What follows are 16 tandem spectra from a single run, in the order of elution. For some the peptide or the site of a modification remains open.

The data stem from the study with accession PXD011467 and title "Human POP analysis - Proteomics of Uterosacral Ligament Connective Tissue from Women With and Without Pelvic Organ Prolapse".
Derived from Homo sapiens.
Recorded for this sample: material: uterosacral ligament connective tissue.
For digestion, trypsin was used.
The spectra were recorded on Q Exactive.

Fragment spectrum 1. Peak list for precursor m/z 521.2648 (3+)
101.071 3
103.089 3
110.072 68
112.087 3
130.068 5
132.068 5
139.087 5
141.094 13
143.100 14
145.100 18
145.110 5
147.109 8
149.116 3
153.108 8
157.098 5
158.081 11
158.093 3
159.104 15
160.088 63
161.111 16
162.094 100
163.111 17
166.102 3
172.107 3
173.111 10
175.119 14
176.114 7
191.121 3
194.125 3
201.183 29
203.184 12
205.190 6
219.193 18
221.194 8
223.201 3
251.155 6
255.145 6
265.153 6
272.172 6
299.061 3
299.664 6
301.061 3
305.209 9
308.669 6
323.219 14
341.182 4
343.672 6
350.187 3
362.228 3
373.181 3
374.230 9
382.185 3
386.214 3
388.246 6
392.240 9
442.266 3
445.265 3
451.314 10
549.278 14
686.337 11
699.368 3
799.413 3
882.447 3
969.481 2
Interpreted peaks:
  175.119 y1 +R
  272.172 y2 +P
  386.214 y3 +N
  549.278 y4 +Y
  686.337 y5 +H
  343.672 y5^2+
  799.413 y6 +I
  392.240 b1 +[+304.2054]-S
  265.153 b2^2+ +H
  308.669 b3^2+ +S
  382.185 b4^2+ +M[+15.9949]
  158.093 y1-17
  255.145 y2-17
  299.664 b3-18^2+
  699.368 b4-64
  373.181 b4-18^2+
  110.072 immonium H
  112.087 immonium R-17
Proposed sequence: [+304.2054]-SHSM[+15.9949]IHYNPR 0.99

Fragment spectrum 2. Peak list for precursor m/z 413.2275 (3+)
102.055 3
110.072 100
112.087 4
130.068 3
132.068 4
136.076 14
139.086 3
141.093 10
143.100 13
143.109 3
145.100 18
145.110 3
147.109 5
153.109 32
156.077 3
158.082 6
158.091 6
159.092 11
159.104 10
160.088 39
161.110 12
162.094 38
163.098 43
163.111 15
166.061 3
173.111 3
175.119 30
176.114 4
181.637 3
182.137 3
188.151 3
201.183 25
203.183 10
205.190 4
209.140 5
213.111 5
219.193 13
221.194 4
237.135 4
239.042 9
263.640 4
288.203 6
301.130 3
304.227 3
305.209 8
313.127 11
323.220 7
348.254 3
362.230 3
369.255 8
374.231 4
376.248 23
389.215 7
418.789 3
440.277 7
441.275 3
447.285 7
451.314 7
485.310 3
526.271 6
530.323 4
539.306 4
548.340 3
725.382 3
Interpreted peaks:
  175.119 y1 +R
  389.215 y3 +VD
  526.271 y4 +H
  263.640 y4^2+
  376.248 b1 +[+304.2054]-A
  447.285 b2 +A
  548.340 b3 +T
  158.091 y1-17
  530.323 b3-18
  348.254 a1
  110.072 immonium H
  112.087 immonium R-17
  136.076 immonium Y
Proposed sequence: [+304.2054]-AATYHVDR with an M+1 precursor 0.98

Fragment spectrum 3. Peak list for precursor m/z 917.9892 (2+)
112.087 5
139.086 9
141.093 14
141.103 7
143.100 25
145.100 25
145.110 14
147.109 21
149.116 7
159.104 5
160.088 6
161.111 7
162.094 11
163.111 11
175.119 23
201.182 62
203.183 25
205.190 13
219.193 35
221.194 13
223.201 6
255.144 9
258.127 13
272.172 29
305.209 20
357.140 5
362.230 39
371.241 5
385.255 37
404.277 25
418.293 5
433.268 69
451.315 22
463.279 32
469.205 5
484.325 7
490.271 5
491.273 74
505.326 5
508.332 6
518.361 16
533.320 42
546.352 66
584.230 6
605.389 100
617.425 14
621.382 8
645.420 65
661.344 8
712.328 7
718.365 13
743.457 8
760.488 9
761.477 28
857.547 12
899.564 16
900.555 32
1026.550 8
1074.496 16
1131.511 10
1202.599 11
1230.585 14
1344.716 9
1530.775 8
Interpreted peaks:
  451.315 y1 +K[+304.2054]
  508.332 y2 +G
  605.389 y3 +P
  761.477 y5 +GV
  1344.716 y12
  362.230 b1 +[+304.2054]-G
  491.273 b2 +E
  661.344 b4 +P[+15.9949]G
  718.365 b5 +G
  1074.496 b9
  1131.511 b10 +G
  1230.585 b11 +V
  463.279 a2
  357.140 internal-EP[+15.9949]GG
  305.209 tag ion
Proposed sequence: [+304.2054]-GEP[+15.9949]GGP[+15.9949]GADGVPGK[+304.2054] 0.75

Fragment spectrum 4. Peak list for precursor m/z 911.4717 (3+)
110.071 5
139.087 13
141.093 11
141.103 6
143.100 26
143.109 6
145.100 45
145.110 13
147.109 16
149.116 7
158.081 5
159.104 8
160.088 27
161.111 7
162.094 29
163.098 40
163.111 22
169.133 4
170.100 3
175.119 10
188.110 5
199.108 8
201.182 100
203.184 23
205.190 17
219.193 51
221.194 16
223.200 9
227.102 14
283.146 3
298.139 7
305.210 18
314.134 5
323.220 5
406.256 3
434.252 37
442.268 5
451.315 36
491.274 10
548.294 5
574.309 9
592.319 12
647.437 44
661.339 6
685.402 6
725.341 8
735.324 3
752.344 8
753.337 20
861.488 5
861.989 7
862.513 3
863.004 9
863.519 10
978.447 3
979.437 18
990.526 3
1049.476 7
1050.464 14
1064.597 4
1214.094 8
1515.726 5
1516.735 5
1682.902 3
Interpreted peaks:
  451.315 y1 +K[+304.2054]
  647.437 y3 +PV
  434.252 b1 +[+304.2054]-E
  491.274 b2 +G
  592.319 b3 +T
  752.344 b4 +C[+57.0215]
  978.447 b6 +PE
  1049.476 b7 +A
  574.309 b3-18
  406.256 a1
  305.210 tag ion
Proposed sequence: [+304.2054]-EGTC[+57.0215]PEAPTDEC[+57.0215]K[+304.2054]PVK[+304.2054] with an M+2 precursor 0.99

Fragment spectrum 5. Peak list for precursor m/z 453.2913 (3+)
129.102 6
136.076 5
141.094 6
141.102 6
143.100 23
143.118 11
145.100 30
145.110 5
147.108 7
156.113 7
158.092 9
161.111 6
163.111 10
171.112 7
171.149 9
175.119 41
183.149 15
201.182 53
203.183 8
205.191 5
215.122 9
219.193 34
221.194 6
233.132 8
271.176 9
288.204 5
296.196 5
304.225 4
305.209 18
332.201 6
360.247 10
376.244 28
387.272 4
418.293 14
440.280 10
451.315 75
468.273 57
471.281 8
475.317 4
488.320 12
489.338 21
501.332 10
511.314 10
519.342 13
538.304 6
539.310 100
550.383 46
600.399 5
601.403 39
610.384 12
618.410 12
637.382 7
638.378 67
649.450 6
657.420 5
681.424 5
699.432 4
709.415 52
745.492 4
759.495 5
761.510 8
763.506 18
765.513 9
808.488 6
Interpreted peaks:
  451.315 y1 +K[+304.2054]
  550.383 y2 +V
  649.450 y3 +V
  468.273 b1 +[+304.2054]-Y
  539.310 b2 +A
  638.378 b3 +V
  709.415 b4 +A
  808.488 b5 +V
  440.280 a1
  511.314 a2
  610.384 a3
  681.424 a4
  143.118 internal-AV-28
  171.112 internal-AV
  136.076 immonium Y
  305.209 tag ion
Proposed sequence: [+304.2054]-YAVAVVK[+304.2054] 0.99

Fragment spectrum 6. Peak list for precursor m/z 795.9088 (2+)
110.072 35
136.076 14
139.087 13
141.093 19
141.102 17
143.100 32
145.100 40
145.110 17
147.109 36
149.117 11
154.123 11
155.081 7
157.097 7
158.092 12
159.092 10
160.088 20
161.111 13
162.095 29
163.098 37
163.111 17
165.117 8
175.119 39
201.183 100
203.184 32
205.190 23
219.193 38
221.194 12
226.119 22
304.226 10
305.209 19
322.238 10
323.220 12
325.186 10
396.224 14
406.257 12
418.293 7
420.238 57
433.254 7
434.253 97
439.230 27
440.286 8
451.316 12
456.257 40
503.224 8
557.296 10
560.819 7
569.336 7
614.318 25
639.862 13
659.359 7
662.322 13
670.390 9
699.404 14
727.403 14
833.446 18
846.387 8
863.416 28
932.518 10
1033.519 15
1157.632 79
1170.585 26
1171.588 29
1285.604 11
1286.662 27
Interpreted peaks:
  175.119 y1 +R
  863.416 y7
  1033.519 y9 +GL
  1170.585 y10 +H
  420.238 b1 +[+304.2054]-D
  557.296 b2 +H
  614.318 b3 +G
  727.403 b4 +L
  158.092 y1-17
  846.387 y7-17
  699.404 a4
  325.186 internal-GLPG
  503.224 internal-PGYNA
  110.072 immonium H
  136.076 immonium Y
  159.092 immonium W
  1171.588 y10 isotope
Proposed sequence: [+304.2054]-DHGLPGYNAWR with an M+1 precursor 0.99

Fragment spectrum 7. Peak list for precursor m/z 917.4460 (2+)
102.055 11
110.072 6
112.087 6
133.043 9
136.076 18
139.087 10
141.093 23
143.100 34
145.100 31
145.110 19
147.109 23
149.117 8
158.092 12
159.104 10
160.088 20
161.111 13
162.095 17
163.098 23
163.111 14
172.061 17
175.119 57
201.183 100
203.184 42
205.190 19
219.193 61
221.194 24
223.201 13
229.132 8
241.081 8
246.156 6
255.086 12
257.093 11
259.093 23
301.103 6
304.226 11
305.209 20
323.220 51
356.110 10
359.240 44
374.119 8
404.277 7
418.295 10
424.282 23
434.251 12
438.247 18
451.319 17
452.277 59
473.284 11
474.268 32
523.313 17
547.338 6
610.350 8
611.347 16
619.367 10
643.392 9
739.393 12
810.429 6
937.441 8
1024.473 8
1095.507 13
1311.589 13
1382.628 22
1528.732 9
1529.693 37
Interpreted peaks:
  175.119 y1 +R
  246.156 y2 +A
  359.240 y3 +I
  474.268 y4 +N[+0.9840]
  937.441 y8
  1024.473 y9 +S
  1095.507 y10 +A
  1311.589 y12 +SE
  1382.628 y13 +A
  452.277 b1 +[+304.2054]-F
  523.313 b2 +A
  610.350 b3 +S
  739.393 b4 +E
  810.429 b5 +A
  158.092 y1-17
  229.132 y2-17
  424.282 a1
  102.055 immonium E
  112.087 immonium R-17
  136.076 immonium Y
Proposed sequence: [+304.2054]-FASEASGYQDN[+0.9840]IAR 0.95

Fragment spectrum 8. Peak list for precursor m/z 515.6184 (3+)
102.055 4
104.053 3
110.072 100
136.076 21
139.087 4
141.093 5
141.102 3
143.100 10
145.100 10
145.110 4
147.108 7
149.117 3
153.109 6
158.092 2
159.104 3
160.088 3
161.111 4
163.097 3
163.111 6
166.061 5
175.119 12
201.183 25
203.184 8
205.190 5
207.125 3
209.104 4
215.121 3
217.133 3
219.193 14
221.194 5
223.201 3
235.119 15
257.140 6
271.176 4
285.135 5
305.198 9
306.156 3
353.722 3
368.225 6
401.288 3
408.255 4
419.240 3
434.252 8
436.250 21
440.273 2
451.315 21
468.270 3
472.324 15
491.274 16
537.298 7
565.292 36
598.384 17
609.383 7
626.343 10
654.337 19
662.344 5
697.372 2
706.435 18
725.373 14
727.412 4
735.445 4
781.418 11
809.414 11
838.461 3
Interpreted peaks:
  451.315 y1 +K[+304.2054]
  598.384 y2 +F
  735.445 y3 +H
  368.225 y3^2+
  436.250 b1 +[+304.2054]-M
  565.292 b2 +E
  662.344 b3 +P
  809.414 b4 +F
  408.255 a1
  537.298 a2
  781.418 a4
  102.055 immonium E
  104.053 immonium M
  110.072 immonium H
Proposed sequence: [+304.2054]-MEPFHFK[+304.2054] with an M+1 precursor 0.90

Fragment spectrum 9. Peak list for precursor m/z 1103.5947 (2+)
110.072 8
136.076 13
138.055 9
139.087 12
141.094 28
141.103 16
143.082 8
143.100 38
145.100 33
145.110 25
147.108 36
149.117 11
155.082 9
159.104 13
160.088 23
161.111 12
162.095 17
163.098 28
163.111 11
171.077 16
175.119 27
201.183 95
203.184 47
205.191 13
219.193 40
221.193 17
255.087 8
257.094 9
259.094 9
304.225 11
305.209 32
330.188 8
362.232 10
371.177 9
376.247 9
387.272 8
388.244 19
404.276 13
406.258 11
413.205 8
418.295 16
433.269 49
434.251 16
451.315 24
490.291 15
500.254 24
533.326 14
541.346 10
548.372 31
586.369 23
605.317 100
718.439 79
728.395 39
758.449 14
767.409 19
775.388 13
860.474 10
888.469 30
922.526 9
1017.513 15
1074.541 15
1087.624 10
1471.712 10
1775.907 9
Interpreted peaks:
  451.315 y1 +K[+304.2054]
  548.372 y2 +P
  718.439 y4 +P[+15.9949]G
  922.526 y6 +GF
  433.269 b1 +[+304.2054]-Q
  490.291 b2 +G
  605.317 b3 +D
  775.388 b5 +P[+15.9949]G
  888.469 b6 +I
  1017.513 b7 +E
  1074.541 b8 +G
  860.474 a6
  413.205 internal-P[+15.9949]GIE
  305.209 tag ion
Proposed sequence: [+304.2054]-QGDP[+15.9949]GIEGPIGFP[+15.9949]GPK[+304.2054] 0.75

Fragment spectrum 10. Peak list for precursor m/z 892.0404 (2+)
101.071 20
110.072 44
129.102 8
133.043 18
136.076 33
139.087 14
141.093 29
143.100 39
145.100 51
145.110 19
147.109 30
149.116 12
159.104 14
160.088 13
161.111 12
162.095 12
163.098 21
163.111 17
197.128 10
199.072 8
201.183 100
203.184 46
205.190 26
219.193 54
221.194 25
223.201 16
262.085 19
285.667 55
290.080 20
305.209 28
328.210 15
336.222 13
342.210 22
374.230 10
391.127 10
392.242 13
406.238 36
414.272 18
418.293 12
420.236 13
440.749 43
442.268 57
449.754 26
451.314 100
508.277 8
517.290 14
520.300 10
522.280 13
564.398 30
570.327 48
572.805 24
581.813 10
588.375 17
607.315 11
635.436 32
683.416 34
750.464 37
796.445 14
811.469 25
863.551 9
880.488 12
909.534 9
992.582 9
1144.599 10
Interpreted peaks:
  451.314 y1 +K[+304.2054]
  588.375 y2 +H
  392.242 b1 +[+304.2054]-S
  520.300 b2 +Q
  796.445 b4 +YL
  909.534 b5 +L
  101.071 immonium Q
  110.072 immonium H
  136.076 immonium Y
  305.209 tag ion
Proposed sequence: [+304.2054]-SQYLLTAIHK[+304.2054] with an M+1 precursor 0.75

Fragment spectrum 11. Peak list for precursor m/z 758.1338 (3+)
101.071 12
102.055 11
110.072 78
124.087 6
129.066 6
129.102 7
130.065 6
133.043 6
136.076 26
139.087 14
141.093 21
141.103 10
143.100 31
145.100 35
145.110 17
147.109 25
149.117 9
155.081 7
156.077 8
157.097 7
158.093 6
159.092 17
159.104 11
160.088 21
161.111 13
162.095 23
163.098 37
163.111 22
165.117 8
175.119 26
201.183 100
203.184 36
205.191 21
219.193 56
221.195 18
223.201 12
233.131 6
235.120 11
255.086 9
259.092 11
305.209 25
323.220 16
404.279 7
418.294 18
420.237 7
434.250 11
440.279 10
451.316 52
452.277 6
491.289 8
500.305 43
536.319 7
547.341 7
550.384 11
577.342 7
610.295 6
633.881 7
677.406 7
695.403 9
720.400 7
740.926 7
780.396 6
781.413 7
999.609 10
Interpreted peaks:
  451.316 y1 +K[+304.2054]
  550.384 y2 +V
  452.277 b1 +[+304.2054]-F
  999.609 b3 +K[+304.2054]D
  500.305 b3^2+
  577.342 b5^2+ +PG
  633.881 b6^2+ +L
  740.926 b8^2+ +VD
  101.071 immonium Q
  305.209 tag ion
Proposed sequence: [+304.2054]-FK[+304.2054]DPGLVDQLVK[+304.2054] with an M+1 precursor 0.75

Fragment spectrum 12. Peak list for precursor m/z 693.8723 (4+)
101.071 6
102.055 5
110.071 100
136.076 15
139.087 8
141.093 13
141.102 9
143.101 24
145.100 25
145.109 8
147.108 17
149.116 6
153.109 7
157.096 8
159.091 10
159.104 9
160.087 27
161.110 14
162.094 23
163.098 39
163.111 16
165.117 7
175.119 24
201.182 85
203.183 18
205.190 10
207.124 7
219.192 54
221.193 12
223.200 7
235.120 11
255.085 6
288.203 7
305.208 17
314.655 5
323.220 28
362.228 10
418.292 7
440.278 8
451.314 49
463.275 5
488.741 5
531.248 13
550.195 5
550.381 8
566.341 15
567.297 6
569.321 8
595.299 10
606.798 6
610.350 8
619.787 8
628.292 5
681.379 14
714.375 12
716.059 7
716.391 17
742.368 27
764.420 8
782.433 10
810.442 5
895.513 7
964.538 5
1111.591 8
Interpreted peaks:
  451.314 y1 +K[+304.2054]
  566.341 y2 +D
  1111.591 y17^2+
  101.071 immonium Q
  102.055 immonium E
  305.208 tag ion
Proposed sequence: [+304.2054]-EDAGGMIQRLMQQLLESDK[+304.2054] with an M+2 precursor 0.70

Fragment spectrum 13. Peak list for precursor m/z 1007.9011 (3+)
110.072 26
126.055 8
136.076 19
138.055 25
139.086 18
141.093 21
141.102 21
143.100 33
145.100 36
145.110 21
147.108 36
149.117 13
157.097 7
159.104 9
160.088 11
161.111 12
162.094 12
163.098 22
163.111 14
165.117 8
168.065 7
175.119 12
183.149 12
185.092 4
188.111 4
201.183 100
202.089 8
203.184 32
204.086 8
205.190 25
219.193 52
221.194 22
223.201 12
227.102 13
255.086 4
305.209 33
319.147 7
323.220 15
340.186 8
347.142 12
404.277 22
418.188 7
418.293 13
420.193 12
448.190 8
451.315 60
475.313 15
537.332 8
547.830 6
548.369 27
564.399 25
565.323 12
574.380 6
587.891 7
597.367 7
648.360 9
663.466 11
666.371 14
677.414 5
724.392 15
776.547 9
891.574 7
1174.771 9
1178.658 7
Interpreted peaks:
  451.315 y1 +K[+304.2054]
  564.399 y2 +I
  663.466 y3 +V
  776.547 y4 +L
  891.574 y5 +D
  1178.658 y16^2+
  565.323 b2 +[+304.2054]-PY
  666.371 b3 +T
  648.360 b3-18
  537.332 a2
  136.076 immonium Y
  305.209 tag ion
Proposed sequence: [+304.2054]-PYTPISSDDDK[+304.2054]GFVDLVIK[+304.2054] 0.90

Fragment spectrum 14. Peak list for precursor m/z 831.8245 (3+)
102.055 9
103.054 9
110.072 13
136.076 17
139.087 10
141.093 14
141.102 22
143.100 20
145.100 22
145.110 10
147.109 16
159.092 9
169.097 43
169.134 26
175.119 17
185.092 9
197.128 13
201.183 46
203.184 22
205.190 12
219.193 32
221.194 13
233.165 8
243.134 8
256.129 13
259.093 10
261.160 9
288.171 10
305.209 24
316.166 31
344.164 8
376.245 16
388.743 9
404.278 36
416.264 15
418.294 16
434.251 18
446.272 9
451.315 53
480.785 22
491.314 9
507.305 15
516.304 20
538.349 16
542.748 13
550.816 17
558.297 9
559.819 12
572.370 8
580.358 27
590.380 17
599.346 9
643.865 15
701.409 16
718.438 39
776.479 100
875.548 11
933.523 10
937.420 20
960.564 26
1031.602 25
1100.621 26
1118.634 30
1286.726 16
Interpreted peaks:
  451.315 y1 +K[+304.2054]
  580.358 y2 +E
  776.479 y4 +PV
  388.743 y4^2+
  875.548 y5 +V
  404.278 b1 +[+304.2054]-V
  491.314 b2 +S
  590.380 b3 +V
  718.438 b4 +Q
  960.564 b6 +LE
  1031.602 b7 +A
  1118.634 b8 +S
  1286.726 b10 +PA
  572.370 b3-18
  701.409 b4-17
  1100.621 b8-18
  256.129 internal-ASP
  316.166 internal-PAF
  102.055 immonium E
Proposed sequence: [+304.2054]-VSVQLEASPAFLAVPVEK[+304.2054] with an M+1 precursor 0.99

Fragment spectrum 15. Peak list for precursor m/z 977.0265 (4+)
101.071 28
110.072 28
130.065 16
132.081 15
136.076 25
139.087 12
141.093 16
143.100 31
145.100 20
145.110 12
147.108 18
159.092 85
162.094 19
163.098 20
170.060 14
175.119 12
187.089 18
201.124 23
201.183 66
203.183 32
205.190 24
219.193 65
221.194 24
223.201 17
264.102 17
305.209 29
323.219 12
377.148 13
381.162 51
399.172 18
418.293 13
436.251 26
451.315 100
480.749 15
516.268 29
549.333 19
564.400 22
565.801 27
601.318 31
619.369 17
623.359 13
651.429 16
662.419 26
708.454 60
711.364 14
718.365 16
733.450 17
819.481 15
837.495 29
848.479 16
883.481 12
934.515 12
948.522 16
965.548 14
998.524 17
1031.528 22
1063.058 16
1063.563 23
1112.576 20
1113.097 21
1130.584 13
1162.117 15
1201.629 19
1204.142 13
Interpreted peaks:
  451.315 y1 +K[+304.2054]
  564.400 y2 +L
  651.429 y3 +S
  708.454 y4 +G
  837.495 y5 +E
  965.548 y6 +Q
  436.251 b1 +[+304.2054]-M
  549.333 b2 +L
  662.419 b3 +L
  733.450 b4 +A
  848.479 b5 +D
  998.524 b12^2+
  1063.058 b13^2+ +E
  1112.576 b14^2+ +V
  1162.117 b15^2+ +V
  819.481 y5-18
  948.522 y6-17
  1204.142 b16-17^2+
  101.071 immonium Q
  159.092 immonium W
  305.209 tag ion
  1063.563 b13^2+ isotope
Proposed sequence: [+304.2054]-MLLADQGQSWK[+304.2054]EEVVTVETWQEGSLK[+304.2054] with an M+1 precursor 0.95

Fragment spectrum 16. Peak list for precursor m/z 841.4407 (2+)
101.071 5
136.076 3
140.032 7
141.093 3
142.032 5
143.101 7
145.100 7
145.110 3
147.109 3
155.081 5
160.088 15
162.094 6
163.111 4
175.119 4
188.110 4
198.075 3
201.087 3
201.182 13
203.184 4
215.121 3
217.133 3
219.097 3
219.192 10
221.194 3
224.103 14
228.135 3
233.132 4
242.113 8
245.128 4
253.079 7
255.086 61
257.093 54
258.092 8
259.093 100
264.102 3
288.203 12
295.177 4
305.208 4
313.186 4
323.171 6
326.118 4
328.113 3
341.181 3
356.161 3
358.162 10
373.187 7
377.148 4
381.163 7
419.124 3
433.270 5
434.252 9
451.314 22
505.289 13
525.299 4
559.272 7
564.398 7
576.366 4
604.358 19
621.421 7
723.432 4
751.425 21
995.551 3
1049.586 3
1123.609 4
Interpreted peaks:
  219.097 y2 +AE
  559.272 y6
  434.252 b1 +[+304.2054]-E
  505.289 b2 +A
  604.358 b3 +V
  751.425 b4 +F
  995.551 b6 +PF
  1123.609 b7 +Q
  201.087 y2-18
  576.366 a3
  723.432 a4
  101.071 immonium Q
Proposed sequence: [+304.2054]-EAVFPFQPGSVAE 0.75